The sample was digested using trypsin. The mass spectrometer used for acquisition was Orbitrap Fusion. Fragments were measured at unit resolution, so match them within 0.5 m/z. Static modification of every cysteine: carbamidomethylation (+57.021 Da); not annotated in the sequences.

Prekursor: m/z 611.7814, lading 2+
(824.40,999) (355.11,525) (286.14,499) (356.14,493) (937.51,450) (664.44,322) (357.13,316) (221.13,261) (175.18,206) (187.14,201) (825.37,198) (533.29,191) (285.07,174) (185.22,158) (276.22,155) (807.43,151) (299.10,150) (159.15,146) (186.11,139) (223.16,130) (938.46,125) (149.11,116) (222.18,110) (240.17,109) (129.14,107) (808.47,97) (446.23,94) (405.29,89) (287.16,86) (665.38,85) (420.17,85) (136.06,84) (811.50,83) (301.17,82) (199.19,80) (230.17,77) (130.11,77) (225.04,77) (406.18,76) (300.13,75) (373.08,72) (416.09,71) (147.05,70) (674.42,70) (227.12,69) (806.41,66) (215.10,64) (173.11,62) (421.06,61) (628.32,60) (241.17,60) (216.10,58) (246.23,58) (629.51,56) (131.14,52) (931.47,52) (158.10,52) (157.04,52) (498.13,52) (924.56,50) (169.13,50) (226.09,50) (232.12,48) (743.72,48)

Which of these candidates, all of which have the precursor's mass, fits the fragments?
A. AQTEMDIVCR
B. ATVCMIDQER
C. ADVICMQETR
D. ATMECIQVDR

Choose C, ADVICMQETR. Count of matched b and y ions: 2 for A, 2 for B, 9 for C and 2 for D.

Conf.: 0.99
Fragment annotation: 175.18 y1, 276.22 y2, 405.29 y3, 533.29 y4, 664.44 y5, 824.40 y6, 937.51 y7, 187.14 b2, 286.14 b3, 158.10 y1-NH3, 806.41 y6-H2O, 807.43 y6-NH3, 169.13 b2-H2O, 159.15 a2, 665.38 y5 M+1, 808.47 y6-NH3 M+1, 825.37 y6 M+1, 938.46 y7 M+1